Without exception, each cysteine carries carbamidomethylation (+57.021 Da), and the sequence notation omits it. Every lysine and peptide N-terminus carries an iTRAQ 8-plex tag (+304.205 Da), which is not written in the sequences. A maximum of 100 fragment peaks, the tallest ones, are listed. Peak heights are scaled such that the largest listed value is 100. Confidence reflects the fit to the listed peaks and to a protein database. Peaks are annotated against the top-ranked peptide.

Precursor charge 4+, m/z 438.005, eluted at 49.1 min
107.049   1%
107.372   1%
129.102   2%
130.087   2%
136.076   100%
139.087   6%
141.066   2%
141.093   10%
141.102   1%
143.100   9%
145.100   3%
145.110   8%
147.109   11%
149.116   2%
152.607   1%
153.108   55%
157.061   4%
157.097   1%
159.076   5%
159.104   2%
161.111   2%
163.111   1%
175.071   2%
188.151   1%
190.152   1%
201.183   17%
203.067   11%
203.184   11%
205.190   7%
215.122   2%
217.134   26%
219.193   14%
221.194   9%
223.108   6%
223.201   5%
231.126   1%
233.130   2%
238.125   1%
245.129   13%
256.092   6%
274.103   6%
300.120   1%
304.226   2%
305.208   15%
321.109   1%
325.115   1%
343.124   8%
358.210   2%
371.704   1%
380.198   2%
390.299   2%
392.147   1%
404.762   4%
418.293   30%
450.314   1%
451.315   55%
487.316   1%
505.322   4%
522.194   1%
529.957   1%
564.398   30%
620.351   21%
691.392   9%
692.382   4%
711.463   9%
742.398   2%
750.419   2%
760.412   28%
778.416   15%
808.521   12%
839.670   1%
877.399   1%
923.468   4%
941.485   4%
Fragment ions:
m/z 451.315: y1+
m/z 564.398: y2+
m/z 711.463: y3+
m/z 808.521: y4+
m/z 404.762: y4++
m/z 418.293: b1+
m/z 505.322: b2+
m/z 620.351: b3+
m/z 691.392: b4+
m/z 778.416: b5+
m/z 941.485: b6+
m/z 487.316: b2-H2O+
m/z 760.412: b5-H2O+
m/z 923.468: b6-H2O+
m/z 390.299: a1+
m/z 141.066: internal AS-H2O
m/z 159.076: internal AS
m/z 217.134: internal PF-CO
m/z 245.129: internal PF
m/z 256.092: internal SDA-H2O
m/z 274.103: internal SDA
m/z 358.210: internal PFL
m/z 136.076: imm Y
m/z 305.208: intact tag
Best candidate: LSDASYPFLK
Reliability: 99%
Modified residues: only the fixed ones; Calculated monoisotopic mass: 1747.9970 Da; Intensity explained: 62%; Bonds covered: 9 of 9; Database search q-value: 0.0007; Neutral mass: 1747.991 Da; Residues the ladder does not order: none

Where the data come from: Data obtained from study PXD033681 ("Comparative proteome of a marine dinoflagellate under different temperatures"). The origin of the sample is Prorocentrum donghaiense. Recorded for this sample: material: cells; medium: K medium in filtered seawater (30 psu); itraq mix: 19, 22, 25 and 28 °C, two biological replicates each. The proteins had been digested by trypsin. How were the spectra acquired? On Q Exactive, using HCD.